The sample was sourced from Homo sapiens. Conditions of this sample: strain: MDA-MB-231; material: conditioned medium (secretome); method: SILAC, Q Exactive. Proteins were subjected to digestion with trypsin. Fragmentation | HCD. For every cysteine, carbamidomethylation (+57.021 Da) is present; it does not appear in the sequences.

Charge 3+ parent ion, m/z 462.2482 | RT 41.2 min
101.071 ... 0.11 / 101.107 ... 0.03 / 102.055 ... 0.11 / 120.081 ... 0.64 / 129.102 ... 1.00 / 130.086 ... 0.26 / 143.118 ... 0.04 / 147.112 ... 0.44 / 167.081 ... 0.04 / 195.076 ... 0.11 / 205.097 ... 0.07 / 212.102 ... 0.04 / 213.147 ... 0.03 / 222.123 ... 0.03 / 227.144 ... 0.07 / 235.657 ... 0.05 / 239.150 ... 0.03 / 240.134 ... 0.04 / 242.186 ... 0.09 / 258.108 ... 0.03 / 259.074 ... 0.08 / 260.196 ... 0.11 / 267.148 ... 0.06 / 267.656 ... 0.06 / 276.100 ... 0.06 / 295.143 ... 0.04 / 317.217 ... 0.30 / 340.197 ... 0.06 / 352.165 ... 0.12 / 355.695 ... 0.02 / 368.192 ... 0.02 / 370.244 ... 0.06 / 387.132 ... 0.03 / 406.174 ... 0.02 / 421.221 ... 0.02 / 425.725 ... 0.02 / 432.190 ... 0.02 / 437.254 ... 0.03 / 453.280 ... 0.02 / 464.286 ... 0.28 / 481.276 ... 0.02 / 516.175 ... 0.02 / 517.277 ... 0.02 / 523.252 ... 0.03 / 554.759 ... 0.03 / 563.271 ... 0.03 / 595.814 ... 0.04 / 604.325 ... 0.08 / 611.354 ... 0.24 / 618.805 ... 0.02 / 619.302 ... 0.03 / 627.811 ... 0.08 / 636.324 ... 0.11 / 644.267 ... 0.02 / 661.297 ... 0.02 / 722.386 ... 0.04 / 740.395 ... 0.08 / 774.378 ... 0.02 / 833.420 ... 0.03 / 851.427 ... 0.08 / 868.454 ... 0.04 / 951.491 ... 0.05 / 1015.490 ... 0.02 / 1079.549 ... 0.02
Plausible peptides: {"LKQM[+15.9949]QEFFGLK": 0.99}
Mods: oxidation on M4
Calculated mass: 1383.7221 Da
Matched intensity: 81%
Cleavages seen: 10 of 10
Neutral mass: 1383.723 Da
Order not fixed by the main ion series: none
Labelled peaks:
  147.112 y1
  260.196 y2
  317.217 y3
  464.286 y4
  611.354 y5
  740.395 y6
  868.454 y7
  1015.490 y8
  636.324 y10++
  242.186 b2
  370.244 b3
  517.277 b4
  774.378 b6
  563.271 b9++
  129.102 y1-H2O
  130.086 y1-NH3
  722.386 y6-H2O
  851.427 y7-NH3
  425.725 y7-H2O++
  951.491 y8-CH4SO
  1079.549 y9-CH4SO
  604.325 y10-CH4SO++
  627.811 y10-NH3++
  453.280 b4-CH4SO
  554.759 b9-NH3++
  205.097 internal FG
  258.108 internal QE
  267.148 internal FF-CO
  276.100 internal QM[+15.9949]
  295.143 internal FF
  352.165 internal FFG
  101.071 imm(Q)
  101.107 imm(K)
  102.055 imm(E)
  120.081 imm(F)